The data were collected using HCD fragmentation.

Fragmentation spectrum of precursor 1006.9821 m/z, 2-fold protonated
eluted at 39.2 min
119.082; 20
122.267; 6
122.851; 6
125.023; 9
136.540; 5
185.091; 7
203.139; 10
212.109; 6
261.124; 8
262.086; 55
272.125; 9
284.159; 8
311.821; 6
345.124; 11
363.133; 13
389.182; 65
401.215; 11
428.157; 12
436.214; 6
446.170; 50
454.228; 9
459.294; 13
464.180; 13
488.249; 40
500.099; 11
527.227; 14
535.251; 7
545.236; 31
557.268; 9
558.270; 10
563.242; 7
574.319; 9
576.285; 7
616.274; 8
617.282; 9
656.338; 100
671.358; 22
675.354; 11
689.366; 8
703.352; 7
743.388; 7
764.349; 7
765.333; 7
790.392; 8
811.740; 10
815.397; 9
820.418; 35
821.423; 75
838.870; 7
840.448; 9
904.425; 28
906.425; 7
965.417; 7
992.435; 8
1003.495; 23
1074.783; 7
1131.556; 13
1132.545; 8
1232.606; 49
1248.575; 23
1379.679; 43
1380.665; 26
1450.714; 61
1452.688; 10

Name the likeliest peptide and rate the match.
TC[Carbamidomethyl]TTVAFTQVNSEDKGALA
How sure: very high, 99%

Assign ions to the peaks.
y2 (203.139) | b2 (262.086) | b3-H2O (345.124) | b3 (363.133) | b4-H2O (446.170) | y5 (459.294) | b4 (464.180) | a5 (535.251) | b5-H2O (545.236) | b5 (563.242) | y6 (574.319) | b6-H2O (616.274) | y7 (703.352) | y8 (790.392) | y9 (904.425) | b9-H2O (992.435) | y10 (1003.495) | y11 (1131.556) | y12 (1232.606) | y13 (1379.679) | y14 (1450.714)